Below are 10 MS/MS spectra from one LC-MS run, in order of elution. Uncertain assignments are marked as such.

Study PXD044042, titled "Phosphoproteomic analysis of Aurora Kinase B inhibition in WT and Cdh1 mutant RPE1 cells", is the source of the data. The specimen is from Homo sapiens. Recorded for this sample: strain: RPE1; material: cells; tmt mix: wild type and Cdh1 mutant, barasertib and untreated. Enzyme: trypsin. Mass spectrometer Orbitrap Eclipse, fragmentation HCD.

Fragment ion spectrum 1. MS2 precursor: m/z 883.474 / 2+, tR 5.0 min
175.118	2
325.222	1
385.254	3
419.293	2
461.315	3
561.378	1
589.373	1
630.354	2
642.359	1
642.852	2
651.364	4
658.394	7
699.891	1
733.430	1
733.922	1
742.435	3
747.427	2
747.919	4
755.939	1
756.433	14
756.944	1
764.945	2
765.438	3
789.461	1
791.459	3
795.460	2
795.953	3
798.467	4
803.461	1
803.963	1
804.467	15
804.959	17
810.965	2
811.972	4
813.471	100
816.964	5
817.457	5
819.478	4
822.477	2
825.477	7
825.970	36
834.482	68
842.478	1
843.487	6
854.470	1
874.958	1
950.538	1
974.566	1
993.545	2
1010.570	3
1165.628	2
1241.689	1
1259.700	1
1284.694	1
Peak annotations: y1 (175.118), y3 (385.254), b1 (461.315), a2 (561.378), b2 (589.373), b9-H3PO4^2 (642.359), b3-H3PO4 (658.394), b11-H3PO4^2 (747.427), parent-H3PO4^2 (834.482), b5-H3PO4 (842.478), parent-NH3^2 (874.958), y9-NH3 (993.545), y9 (1010.570)
Assignment: [TMTpro]-RQS[Phospho]PSPSTRPIR
Est. probability: 98%
Matched intensity: 26%; Bond coverage: 5 of 11

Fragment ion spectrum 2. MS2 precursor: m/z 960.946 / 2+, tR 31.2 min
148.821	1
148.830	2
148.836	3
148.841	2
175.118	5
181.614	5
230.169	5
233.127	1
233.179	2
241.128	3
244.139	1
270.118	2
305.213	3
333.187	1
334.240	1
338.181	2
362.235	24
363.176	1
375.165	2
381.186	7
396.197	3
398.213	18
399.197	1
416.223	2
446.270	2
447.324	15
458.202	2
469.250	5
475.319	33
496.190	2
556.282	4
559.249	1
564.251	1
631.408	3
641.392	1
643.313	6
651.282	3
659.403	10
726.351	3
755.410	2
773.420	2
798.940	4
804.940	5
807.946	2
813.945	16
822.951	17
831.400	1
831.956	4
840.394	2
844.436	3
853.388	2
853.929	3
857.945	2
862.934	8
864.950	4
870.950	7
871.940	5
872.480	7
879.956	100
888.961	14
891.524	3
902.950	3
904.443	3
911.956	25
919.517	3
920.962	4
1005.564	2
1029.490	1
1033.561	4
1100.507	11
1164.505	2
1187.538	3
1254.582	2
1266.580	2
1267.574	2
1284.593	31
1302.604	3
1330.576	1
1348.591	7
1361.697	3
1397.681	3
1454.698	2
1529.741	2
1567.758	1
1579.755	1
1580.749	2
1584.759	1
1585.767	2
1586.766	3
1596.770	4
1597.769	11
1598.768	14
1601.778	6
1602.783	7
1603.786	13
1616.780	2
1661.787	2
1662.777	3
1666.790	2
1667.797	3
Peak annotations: y1 (175.118), y2-H3PO4 (244.139), whole tag (305.213), a1 (334.240), b1 (362.235), PYN internal (375.165), y4-H3PO4 (398.213), a2 (447.324), y5-H3PO4 (469.250), b2 (475.319), y4 (496.190), y6-H3PO4 (556.282), PSPYN internal (559.249), a4 (631.408), b4-H2O (641.392), y7-H3PO4 (643.313), b4 (659.403), a6 (891.524), parent-H3PO4^2 (911.956), b6 (919.517), a7 (1005.564), b7 (1033.561), y11-H3PO4 (1164.505), y13-H3PO4 (1348.591), b11-CH4SO (1361.697)
Assignment: [TMTpro]-GLPSPYNM[Oxidation]SSAPGS[Phospho]R
Est. probability: 98%
Matched intensity: 31%; Bond coverage: 7 of 14

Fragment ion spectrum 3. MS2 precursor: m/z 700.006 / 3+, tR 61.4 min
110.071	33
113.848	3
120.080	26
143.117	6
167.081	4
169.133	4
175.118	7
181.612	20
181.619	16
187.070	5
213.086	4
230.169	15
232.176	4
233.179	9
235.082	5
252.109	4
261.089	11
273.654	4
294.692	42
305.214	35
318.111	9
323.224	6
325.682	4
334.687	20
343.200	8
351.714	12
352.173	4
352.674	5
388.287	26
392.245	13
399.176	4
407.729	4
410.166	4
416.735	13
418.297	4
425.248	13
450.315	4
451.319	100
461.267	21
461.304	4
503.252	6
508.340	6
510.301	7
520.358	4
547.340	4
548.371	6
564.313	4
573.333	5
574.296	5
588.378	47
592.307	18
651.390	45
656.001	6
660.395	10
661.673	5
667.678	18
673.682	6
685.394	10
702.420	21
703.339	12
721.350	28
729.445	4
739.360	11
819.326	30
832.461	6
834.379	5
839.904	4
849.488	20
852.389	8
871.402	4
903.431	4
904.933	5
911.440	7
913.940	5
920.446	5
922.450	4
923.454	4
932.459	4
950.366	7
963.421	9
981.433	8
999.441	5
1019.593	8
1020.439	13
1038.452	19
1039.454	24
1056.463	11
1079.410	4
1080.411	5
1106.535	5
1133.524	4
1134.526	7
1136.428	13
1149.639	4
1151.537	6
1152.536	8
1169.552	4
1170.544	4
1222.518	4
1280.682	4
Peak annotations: imm. H (110.071), imm. F (120.080), EG internal (187.070), NH internal (252.109), ME internal (261.089), y2^2 (294.692), whole tag (305.214), MEG internal (318.111), y3-NH3^2 (343.200), y3^2 (351.714), b1 (392.245), FNH internal (399.176), y4-NH3^2 (416.735), y4^2 (425.248), y1 (451.319), b2-H3PO4 (461.267), y6^2 (510.301), y2 (588.378), b3-H3PO4 (592.307), y3-NH3 (685.394), y3 (702.420), b4-H3PO4 (721.350), b4 (819.326), y4-NH3 (832.461), y4 (849.488), b5-H3PO4 (852.389), b5 (950.366), b6-H3PO4 (981.433), y6 (1019.593), b7-H3PO4 (1038.452), b7-H3PO4+i (1039.454), b6 (1079.410), b6+i (1080.411), b7 (1136.428), b8-H3PO4 (1151.537), b8-H3PO4+i (1152.536)
Assignment: [TMTpro]-SS[Phospho]MEMEGIFNHK[TMTpro]
Est. probability: 95%
Matched intensity: 58%; Bond coverage: 9 of 11

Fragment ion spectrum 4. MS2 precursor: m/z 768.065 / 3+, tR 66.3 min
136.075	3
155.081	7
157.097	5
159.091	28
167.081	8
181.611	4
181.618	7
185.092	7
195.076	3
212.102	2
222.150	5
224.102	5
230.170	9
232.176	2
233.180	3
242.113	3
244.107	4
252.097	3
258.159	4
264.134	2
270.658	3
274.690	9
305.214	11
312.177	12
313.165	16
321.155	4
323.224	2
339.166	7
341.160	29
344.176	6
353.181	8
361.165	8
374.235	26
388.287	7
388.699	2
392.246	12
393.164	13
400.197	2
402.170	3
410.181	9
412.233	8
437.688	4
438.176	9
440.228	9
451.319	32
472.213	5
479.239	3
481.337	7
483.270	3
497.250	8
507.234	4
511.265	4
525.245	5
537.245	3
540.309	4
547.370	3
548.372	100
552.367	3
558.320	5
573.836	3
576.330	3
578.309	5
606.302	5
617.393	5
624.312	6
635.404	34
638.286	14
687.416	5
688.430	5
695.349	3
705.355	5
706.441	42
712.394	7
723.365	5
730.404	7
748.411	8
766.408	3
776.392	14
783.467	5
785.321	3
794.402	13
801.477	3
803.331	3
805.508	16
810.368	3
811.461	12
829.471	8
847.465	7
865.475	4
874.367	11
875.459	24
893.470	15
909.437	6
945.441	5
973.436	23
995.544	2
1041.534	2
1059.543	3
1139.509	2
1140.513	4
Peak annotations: PG internal (155.081), PS-CO internal (157.097), imm. W (159.091), PS-H2O internal (167.081), PS internal (185.092), SPG-H2O internal (224.102), SPG internal (242.113), GW internal (244.107), y2^2 (274.690), whole tag (305.214), PSPG internal (339.166), PGW internal (341.160), PGWV internal (440.228), y1 (451.319), b1 (472.213), PGWVA internal (511.265), PSPGW internal (525.245), y2 (548.372), b3-H3PO4 (558.320), y3-H2O (617.393), PSPGWV internal (624.312), y3 (635.404), b3-H2O (638.286), y4-H2O (688.430), b4-H3PO4 (705.355), y4 (706.441), b5-H3PO4 (776.392), b4-H2O (785.321), b4 (803.331), y5 (805.508), b5-CH4SO (810.368), b5 (874.367), b6-H3PO4 (875.459), b6-CH4SO (909.437), a6 (945.441), b6 (973.436), b8-H3PO4 (1059.543), b8-H2O (1139.509)
Assignment: [TMTpro]-S[Phospho]PSM[Oxidation]AVPSPGWVASPK[TMTpro]
Est. probability: 98%
Matched intensity: 58%; Bond coverage: 9 of 15

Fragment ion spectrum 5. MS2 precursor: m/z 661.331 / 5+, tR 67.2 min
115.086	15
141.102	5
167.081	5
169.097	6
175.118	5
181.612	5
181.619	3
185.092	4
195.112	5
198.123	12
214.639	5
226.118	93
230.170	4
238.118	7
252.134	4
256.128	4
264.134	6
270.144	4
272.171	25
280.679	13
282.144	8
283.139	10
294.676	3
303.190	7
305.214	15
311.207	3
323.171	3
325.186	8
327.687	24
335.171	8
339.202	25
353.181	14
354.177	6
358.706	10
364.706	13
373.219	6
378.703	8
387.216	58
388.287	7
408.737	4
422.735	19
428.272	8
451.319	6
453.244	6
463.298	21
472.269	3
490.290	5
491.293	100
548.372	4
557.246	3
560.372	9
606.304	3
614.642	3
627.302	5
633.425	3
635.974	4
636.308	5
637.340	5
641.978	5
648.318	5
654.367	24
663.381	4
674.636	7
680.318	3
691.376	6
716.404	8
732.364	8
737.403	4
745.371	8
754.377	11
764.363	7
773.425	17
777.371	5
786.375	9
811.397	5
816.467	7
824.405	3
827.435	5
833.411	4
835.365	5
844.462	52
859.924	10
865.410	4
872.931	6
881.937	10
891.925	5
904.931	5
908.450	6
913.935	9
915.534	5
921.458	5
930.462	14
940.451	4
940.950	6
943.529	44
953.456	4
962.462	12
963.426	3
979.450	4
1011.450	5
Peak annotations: y1 (175.118), y3^2 (214.639), PSA-H2O internal (238.118), PAT-H2O internal (252.134), PSA internal (256.128), PPS-H2O internal (264.134), PAT internal (270.144), y2 (272.171), PPS internal (282.144), PQG internal (283.139), whole tag (305.214), VPQ internal (325.186), y5^2 (327.687), PQL internal (339.202), PPSA internal (353.181), PQGA internal (354.177), y3 (428.272), PQGAV internal (453.244), a1 (463.298), b1 (491.293), y14^3 (557.246), y5-NH3 (637.340), y5 (654.367), y18^3 (674.636), b3 (716.404), y6-H3PO4 (737.403), b4 (773.425), y14-H3PO4^2 (786.375), a5 (816.467), b5-NH3 (827.435), y14^2 (835.365), b5 (844.462), y16-H3PO4^2 (865.410), y17-H3PO4^2 (913.935), a6 (915.534), b6 (943.529), y18-H3PO4^2 (962.462), y18-CH4SO^2 (979.450), y18^2 (1011.450)
Assignment: [TMTpro]-WPQGAVPQLPPSAPATSEM[Oxidation]TTT[Phospho]PERPR
Est. probability: 60%
Could also be: [TMTpro]-WPQGAVPQLPPSAPATS[Phospho]EM[Oxidation]TTTPERPR, 15%; [TMTpro]-WPQGAVPQLPPSAPATSEM[Oxidation]TT[Phospho]TPERPR, 5%; [TMTpro]-WPQGAVPQLPPSAPAT[Phospho]SEM[Oxidation]TTTPERPR, 5%

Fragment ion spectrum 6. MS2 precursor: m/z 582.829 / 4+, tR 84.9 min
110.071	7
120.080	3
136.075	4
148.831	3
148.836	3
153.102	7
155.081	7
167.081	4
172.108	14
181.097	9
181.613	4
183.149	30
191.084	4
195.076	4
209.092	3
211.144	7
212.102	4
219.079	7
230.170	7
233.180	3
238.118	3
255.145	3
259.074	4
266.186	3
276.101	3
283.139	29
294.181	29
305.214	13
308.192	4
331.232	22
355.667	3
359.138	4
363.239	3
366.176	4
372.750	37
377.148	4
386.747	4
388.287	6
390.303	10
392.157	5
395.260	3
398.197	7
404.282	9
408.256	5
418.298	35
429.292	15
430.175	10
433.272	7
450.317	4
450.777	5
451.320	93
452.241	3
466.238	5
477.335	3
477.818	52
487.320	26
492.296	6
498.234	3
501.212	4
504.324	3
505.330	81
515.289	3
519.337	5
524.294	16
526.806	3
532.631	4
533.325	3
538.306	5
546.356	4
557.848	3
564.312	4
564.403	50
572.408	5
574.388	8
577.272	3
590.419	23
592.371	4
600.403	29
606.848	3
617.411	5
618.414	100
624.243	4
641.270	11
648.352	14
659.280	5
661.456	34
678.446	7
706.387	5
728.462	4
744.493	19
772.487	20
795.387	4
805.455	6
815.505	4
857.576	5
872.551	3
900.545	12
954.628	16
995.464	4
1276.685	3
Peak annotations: PG internal (155.081), LP-CO internal (183.149), M[Oxidation]A-CO internal (191.084), LP internal (211.144), M[Oxidation]A internal (219.079), QM[Oxidation] internal (276.101), PGQ internal (283.139), whole tag (305.214), y3^2 (331.232), y4-H3PO4^2 (372.750), M[Oxidation]AGT internal (377.148), a1 (390.303), PIT[Phospho] internal (392.157), b1 (418.298), y5-H3PO4^2 (429.292), PGQM[Oxidation] internal (430.175), y1 (451.320), a2 (477.335), y6-H3PO4^2 (477.818), b2-H2O (487.320), PGQM[Oxidation]A internal (501.212), b2 (505.330), y6^2 (526.806), y2 (564.403), a3 (590.419), y9-H3PO4^2 (592.371), b3-H2O (600.403), b3 (618.414), y3 (661.456), y4-H3PO4 (744.493), b5 (772.487), y5-H3PO4 (857.576), a6 (872.551), b6 (900.545), y6-H3PO4 (954.628), b10 (1276.685)
Assignment: [TMTpro]-ISLPGQM[Oxidation]AGTPIT[Phospho]PLK[TMTpro]
Est. probability: 99%
Matched intensity: 70%; Bond coverage: 9 of 15

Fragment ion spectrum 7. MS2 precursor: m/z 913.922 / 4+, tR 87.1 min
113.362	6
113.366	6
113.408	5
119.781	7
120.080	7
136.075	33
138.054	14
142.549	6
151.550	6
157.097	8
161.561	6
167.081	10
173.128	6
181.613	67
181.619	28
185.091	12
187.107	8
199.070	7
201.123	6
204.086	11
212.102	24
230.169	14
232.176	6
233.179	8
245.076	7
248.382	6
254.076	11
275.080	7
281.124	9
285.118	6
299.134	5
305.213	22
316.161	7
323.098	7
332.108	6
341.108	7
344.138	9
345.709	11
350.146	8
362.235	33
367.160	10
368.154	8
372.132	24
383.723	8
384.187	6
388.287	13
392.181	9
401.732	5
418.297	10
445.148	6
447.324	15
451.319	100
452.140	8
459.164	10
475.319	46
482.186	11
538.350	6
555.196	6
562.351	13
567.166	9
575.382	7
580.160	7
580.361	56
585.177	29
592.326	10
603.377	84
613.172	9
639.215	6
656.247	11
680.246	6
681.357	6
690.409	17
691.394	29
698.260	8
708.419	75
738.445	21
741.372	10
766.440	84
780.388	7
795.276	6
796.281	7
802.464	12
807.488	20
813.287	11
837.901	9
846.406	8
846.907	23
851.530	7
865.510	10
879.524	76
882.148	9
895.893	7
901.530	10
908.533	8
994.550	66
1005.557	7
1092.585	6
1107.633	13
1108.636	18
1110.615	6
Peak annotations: imm. Y (136.075), LS-CO internal (173.128), LS internal (201.123), PN internal (212.102), ED internal (245.076), NC[Carbamidomethyl] internal (275.080), whole tag (305.213), DSE internal (332.108), y3-H2O^2 (345.709), b1 (362.235), PNC[Carbamidomethyl] internal (372.132), YID internal (392.181), a2 (447.324), y1 (451.319), PNC[Carbamidomethyl]S internal (459.164), b2 (475.319), y2-H2O (562.351), a3 (575.382), y2 (580.361), b3 (603.377), y3-H2O (690.409), y3-NH3 (691.394), y3 (708.419), a4 (738.445), b4 (766.440), y4 (807.488), a5 (851.530), b5 (879.524), y5 (908.533), b6 (994.550), y6-NH3 (1005.557), y7-NH3 (1092.585), b7 (1107.633)
Assignment: [TMTpro]-GIQYIDLSS[Phospho]DSEDVVS[Phospho]PNC[Carbamidomethyl]SNTVQEK[TMTpro]
Est. probability: 20%
Could also be: [TMTpro]-GIQYIDLS[Phospho]SDSEDVVS[Phospho]PNC[Carbamidomethyl]SNTVQEK[TMTpro], 20%; [TMTpro]-GIQYIDLSSDS[Phospho]EDVVS[Phospho]PNC[Carbamidomethyl]SNTVQEK[TMTpro], 20%; [TMTpro]-GIQYIDLS[Phospho]S[Phospho]DSEDVVSPNC[Carbamidomethyl]SNTVQEK[TMTpro], 5%

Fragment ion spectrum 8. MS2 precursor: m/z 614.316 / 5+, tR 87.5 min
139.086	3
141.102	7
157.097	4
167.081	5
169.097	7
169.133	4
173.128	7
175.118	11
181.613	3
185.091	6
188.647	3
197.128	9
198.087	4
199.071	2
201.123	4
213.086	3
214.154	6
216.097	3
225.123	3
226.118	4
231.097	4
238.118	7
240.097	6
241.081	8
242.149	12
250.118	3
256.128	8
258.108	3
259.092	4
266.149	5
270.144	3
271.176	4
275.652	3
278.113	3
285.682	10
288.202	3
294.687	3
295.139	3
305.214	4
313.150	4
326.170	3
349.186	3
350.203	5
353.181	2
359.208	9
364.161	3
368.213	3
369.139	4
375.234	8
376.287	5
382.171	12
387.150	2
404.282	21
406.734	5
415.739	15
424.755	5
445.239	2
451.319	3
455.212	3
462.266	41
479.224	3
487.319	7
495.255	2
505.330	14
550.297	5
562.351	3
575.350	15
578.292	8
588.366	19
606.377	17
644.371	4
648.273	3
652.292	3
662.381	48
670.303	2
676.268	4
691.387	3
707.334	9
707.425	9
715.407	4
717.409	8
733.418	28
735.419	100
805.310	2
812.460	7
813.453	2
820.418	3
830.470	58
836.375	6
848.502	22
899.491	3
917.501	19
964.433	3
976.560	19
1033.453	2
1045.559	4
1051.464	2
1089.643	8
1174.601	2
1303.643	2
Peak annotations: PA-CO internal (141.102), PS-CO internal (157.097), PS-H2O internal (167.081), PA internal (169.097), PV-CO internal (169.133), SL-CO internal (173.128), y1 (175.118), PS internal (185.091), PV internal (197.128), SQ-H2O internal (198.087), SL internal (201.123), TE-H2O internal (213.086), IQ-CO internal (214.154), SQ internal (216.097), TE internal (231.097), SPA-H2O internal (238.118), EQ-H2O internal (240.097), EE-H2O internal (241.081), IQ internal (242.149), SPA internal (256.128), EQ internal (258.108), EE internal (259.092), y2-NH3 (271.176), y2 (288.202), PSQ-H2O internal (295.139), whole tag (305.214), PSQ internal (313.150), PVE internal (326.170), EEQ-H2O internal (369.139), y3 (375.234), a1 (376.287), EEQ internal (387.150), b1 (404.282), y8-H2O^2 (406.734), y8^2 (415.739), y4-NH3 (445.239), PVEE internal (455.212), y4 (462.266), b2-H2O (487.319), b2 (505.330), y5 (575.350), b3-H2O (588.366), b3 (606.377), y6-H2O (644.371), y6 (662.381), PVEEQS internal (670.303), PSQS[Phospho]PV internal (676.268), a4 (707.425), y7-H2O (715.407), b4-H2O (717.409), y7 (733.418), b4 (735.419), y8-H2O (812.460), y8 (830.470), b5 (848.502), y9-H2O (899.491), y9 (917.501), b6 (976.560), y10 (1045.559), b7 (1089.643), y11 (1174.601), y12 (1303.643)
Assignment: [TMTpro]-VTTEIQLPSQS[Phospho]PVEEQSPASLSSLR
Est. probability: 80%
Could also be: [TMTpro]-VTTEIQLPS[Phospho]QSPVEEQSPASLSSLR, 15%

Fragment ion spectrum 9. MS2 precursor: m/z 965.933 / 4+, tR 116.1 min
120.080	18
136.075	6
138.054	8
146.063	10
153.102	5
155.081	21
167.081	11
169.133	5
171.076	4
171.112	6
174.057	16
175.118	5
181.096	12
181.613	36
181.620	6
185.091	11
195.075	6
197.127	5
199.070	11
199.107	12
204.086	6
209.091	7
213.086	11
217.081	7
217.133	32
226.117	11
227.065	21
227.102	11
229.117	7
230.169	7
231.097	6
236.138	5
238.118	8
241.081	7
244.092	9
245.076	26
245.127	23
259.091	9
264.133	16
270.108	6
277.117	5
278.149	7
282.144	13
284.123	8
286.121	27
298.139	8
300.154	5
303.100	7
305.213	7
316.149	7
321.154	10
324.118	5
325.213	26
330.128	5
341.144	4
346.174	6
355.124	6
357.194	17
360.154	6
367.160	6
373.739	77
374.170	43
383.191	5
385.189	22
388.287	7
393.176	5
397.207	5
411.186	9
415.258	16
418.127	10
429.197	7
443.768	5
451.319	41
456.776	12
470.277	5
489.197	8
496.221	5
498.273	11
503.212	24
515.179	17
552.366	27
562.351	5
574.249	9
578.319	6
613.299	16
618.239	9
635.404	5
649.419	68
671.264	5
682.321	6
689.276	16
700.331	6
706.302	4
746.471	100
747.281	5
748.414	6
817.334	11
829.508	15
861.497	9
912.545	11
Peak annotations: imm. F (120.080), a1 (146.063), b1 (174.057), AGD internal (244.092), PTT-H2O internal (282.144), EPG internal (284.123), PGM internal (286.121), LDS-H2O internal (298.139), PTT internal (300.154), b2 (303.100), whole tag (305.213), LDS internal (316.149), y3^2 (325.213), EEA internal (330.128), DQP internal (341.144), DPF internal (360.154), y4^2 (373.739), PFE internal (374.170), PGMV internal (385.189), y5-H3PO4^2 (415.258), b3 (418.127), PTTE internal (429.197), y1 (451.319), EDPF internal (489.197), PGMVL internal (498.273), PFEE internal (503.212), b4 (515.179), y2 (552.366), PFEEA internal (574.249), PGMVLD internal (613.299), y3 (649.419), PFEEAD internal (689.276), y4 (746.471), y5-H3PO4 (829.508)
Assignment: [Acetyl]-MEDPFEEADQPTTEPGMVLDSVEAGDTT[Phospho]PPTK[TMTpro]
Est. probability: 85%
Matched intensity: 54%; Bond coverage: 8 of 31

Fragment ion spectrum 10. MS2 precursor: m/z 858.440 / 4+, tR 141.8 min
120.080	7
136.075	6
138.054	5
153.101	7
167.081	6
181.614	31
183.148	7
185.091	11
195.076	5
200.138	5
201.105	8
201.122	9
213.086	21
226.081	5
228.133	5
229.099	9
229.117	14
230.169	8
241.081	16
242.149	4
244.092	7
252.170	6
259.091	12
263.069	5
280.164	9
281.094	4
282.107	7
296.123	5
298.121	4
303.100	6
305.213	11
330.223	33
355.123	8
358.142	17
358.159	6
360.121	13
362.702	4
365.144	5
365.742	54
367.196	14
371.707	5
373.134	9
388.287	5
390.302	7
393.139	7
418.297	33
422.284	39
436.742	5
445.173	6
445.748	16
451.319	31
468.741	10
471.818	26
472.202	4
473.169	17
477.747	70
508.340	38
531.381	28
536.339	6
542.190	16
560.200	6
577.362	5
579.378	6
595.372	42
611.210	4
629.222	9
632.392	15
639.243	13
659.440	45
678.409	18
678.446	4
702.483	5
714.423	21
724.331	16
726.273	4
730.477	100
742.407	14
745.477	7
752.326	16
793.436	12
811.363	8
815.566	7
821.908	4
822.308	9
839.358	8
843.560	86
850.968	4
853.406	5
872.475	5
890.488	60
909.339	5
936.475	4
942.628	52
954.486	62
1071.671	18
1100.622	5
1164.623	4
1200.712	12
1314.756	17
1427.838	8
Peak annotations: SP-H2O internal (167.081), SP internal (185.091), NI-CO internal (200.138), PM-CO internal (201.105), IS internal (201.122), PD internal (213.086), EN-H2O internal (226.081), NI internal (228.133), PM internal (229.099), VE internal (229.117), EE-H2O internal (241.081), LQ internal (242.149), EN internal (244.092), EE internal (259.091), DM[Oxidation] internal (263.069), whole tag (305.213), EEN-H2O internal (355.123), PME internal (358.142), VEE internal (358.159), PDM[Oxidation] internal (360.121), y4-H2O^2 (362.702), y4^2 (371.707), EEN internal (373.134), a1 (390.302), b1 (418.297), SPME internal (445.173), y6-CH4SO^2 (445.748), y1 (451.319), y6-H2O^2 (468.741), VEEN internal (472.202), PMED internal (473.169), y6^2 (477.747), y2 (508.340), b2 (531.381), y3-H2O (577.362), y3 (595.372), b3 (659.440), y4-CH4SO (678.409), a4 (702.483), b4 (730.477), y4 (742.407), y5-CH4SO (793.436), a5 (815.566), b5 (843.560), y13-H3PO4^2 (853.406), y6-CH4SO (890.488), y6-H2O (936.475), b6 (942.628), y6 (954.486), b7 (1071.671), y8-CH4SO (1100.622), y8 (1164.623), b8 (1200.712), b9 (1314.756), b10 (1427.838)
Assignment: [TMTpro]-LLQALVEENIISPMEDS[Phospho]PIPDM[Oxidation]SGK[TMTpro]
Est. probability: 75%
Could also be: [TMTpro]-LLQALVEENIIS[Phospho]PMEDSPIPDM[Oxidation]SGK[TMTpro], 25%